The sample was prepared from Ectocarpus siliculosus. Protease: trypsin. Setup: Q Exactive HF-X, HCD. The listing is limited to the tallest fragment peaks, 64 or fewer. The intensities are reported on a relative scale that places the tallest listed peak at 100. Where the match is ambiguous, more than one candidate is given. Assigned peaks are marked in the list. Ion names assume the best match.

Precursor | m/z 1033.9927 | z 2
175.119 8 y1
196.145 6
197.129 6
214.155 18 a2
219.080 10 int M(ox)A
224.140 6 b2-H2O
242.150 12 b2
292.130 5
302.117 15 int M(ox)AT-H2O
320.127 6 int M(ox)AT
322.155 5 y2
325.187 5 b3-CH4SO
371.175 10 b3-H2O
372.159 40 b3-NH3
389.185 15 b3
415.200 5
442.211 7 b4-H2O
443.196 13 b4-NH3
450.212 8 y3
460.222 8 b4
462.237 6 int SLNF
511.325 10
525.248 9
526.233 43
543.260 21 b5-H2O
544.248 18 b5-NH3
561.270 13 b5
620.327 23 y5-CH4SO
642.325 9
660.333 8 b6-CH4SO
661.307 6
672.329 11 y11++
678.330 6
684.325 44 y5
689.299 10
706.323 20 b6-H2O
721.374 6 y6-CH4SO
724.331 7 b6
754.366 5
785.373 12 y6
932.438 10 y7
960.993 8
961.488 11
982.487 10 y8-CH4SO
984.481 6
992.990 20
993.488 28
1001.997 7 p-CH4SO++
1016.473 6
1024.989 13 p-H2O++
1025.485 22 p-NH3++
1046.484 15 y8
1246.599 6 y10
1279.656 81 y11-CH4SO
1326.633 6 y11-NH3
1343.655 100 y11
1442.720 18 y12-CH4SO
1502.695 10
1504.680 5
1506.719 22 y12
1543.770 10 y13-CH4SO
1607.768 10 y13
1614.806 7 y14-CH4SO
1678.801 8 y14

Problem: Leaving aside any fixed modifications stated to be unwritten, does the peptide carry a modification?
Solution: Yes, specifically oxidation on M3 and oxidation on M16.

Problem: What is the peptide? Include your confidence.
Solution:
#1 QIM(ox)ATYPSLNFTPHQM(ox)R (confidence 0.99)

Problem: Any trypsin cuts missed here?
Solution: No.

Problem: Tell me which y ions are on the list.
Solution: y1, y2, y3, y5, y6, y7, y8, y10, y11, y12, y13 and y14.

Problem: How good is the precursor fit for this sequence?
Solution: Computed m/z 1033.9930, giving -0.3 ppm error.

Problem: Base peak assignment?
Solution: The peak at m/z 1343.655 is assigned to y11, which represents the last 11 residues (PSLNFTPHQMR), charge 1+.